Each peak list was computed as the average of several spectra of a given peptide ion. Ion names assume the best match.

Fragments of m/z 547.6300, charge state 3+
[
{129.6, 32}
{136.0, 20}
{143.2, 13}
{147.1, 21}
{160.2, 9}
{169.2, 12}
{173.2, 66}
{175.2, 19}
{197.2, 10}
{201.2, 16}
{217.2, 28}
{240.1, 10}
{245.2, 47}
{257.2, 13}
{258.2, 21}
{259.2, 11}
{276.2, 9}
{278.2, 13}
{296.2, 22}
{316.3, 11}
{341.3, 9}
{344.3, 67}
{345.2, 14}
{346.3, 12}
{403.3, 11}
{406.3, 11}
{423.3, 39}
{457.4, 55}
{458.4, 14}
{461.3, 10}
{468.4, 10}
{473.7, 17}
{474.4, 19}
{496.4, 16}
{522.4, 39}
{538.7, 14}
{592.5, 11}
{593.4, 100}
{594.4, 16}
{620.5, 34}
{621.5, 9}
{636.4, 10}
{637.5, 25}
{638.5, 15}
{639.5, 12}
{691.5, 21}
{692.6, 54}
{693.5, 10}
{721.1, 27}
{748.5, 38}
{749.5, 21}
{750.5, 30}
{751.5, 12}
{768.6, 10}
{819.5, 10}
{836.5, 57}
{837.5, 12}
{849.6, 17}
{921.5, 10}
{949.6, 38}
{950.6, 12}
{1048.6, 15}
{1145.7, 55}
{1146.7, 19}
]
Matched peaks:
175.2,y1
276.2,y2
423.3,y3
522.4,y4
593.4,y5
692.6,y6
403.3,y7++
1145.7,y10
721.1,y13++
201.2,b2
496.4,b5
836.5,b8
949.6,b9
258.2,y2-H2O
406.3,y3-NH3
341.3,b4-H2O
173.2,a2
1048.6,y9 or b10
594.4,y5 iso1
693.5,y6 iso1
837.5,b8 iso1
950.6,b9 iso1
1146.7,y10 iso1
Top candidate: SLSAHPNELVAVFTR
Match probability: 99%
Runners-up: none in contention
Bond coverage: 9 of 14; Species: Zea mays; Residues the ladder does not order: S1-L2, S3-H5, P6-E8

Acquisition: This sample is of Zea mays origin. The method of fragmentation was HCD. Fragments were measured at unit resolution, so match them within 0.5 m/z.